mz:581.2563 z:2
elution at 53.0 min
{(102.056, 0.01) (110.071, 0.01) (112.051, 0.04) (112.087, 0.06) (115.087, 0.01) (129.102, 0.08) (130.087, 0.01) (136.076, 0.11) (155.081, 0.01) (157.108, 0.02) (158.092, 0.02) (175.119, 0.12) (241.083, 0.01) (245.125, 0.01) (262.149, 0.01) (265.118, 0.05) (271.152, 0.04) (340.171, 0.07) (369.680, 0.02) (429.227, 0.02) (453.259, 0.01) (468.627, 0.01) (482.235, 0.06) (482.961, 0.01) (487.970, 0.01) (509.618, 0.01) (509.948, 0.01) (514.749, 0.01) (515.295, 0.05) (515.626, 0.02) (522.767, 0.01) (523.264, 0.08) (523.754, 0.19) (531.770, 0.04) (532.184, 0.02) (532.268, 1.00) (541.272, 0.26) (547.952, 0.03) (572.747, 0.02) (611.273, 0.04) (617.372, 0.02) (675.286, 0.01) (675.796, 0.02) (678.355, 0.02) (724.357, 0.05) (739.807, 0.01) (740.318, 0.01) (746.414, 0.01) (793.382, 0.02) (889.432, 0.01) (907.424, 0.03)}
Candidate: RNS(ph)LEGYSR
Estimated confidence: near certain
Elemental formula: C44H73N16O19P | Mass error: +0.4 ppm | Explained intensity: 60% | Backbone bonds with an ion: 6 of 8 | Source protein: Putative RNA-binding protein 15B (RBM15B, Q8NDT2) | Protein positions: 560-568 | Taxon: Homo sapiens | Measured neutral mass: 1160.498 Da | Order taken from the database: R1-N2, G6-Y7
Peak annotations: p-H3PO4++ = 532.268; y1 = 175.119; Y immonium = 136.076; b3-H3PO4 = 340.171; y4 = 482.235; R-NH3 immonium = 112.087; y6 = 724.357; y5 = 611.273; b2 = 271.152; y8-H3PO4 = 907.424; y1-NH3 = 158.092; p-NH3++ = 572.747; y1-H2O = 157.108; y7-H3PO4 = 793.382; E immonium = 102.056; b4-H3PO4 = 453.259; y2 = 262.149; y2-NH3 = 245.125; b8-H3PO4 = 889.432

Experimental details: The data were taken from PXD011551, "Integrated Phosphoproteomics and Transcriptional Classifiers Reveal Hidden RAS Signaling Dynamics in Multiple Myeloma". Origin (species): Homo sapiens. Conditions of this sample: health: multiple myeloma; strain: MM.1S; extract: phosphopeptide enrichment (Fe3+-IMAC). Proteolysis was carried out with trypsin. The measurements used Q Exactive Plus as the mass spectrometer and HCD for fragmentation.